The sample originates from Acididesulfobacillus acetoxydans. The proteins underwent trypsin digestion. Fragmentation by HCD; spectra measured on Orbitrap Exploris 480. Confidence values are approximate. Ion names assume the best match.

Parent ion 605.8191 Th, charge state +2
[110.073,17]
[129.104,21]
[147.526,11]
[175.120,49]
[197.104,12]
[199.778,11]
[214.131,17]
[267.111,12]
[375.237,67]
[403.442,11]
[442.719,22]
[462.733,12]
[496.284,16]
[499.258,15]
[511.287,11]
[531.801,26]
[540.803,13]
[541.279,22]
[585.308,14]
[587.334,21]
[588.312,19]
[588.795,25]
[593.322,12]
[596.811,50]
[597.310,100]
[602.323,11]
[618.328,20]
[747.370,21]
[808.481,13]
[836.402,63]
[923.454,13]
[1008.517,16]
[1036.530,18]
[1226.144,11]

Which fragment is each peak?
175.120 -> y_1 +R, 375.237 -> y_3 +SI, 618.328 -> y_6 +GAD, 747.370 -> y_7 +E, 442.719 -> y_8^2 +H, 499.258 -> y_9^2 +I, 214.131 -> b_2 +GR, 593.322 -> b_5 +IHE, 836.402 -> b_8 +GAD, 923.454 -> b_9 +S, 1036.530 -> b_10 +I, 197.104 -> b_2-NH3, 596.811 -> p-H2O^2, 597.310 -> p-NH3^2, 267.111 -> int. HE, 110.073 -> immonium H

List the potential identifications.
GRIHEGADSIR [0.99]

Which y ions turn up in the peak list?
y1, y3, y6, y7, y8 and y9.

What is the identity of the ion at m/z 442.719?
It is y_8^2 at m/z 442.719: the last 8 residues (HEGADSIR), charge 2+.

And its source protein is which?
Peptidase S8/S53 domain protein (DEACI_0202, A0A8S0XA87), residues 407 to 417.